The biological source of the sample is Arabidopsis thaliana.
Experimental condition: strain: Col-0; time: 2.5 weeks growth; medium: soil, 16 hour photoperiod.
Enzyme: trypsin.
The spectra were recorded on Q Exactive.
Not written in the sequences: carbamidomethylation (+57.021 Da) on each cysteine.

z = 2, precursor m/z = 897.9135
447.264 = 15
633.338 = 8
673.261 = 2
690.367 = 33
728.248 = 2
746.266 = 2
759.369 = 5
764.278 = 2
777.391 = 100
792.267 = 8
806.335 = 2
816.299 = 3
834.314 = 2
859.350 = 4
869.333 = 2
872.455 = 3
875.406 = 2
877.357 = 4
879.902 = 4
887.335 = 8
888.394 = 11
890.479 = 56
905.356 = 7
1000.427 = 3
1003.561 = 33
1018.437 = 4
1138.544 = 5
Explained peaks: no assignments
ID: no reliable match
Measured neutral mass: 1793.812 Da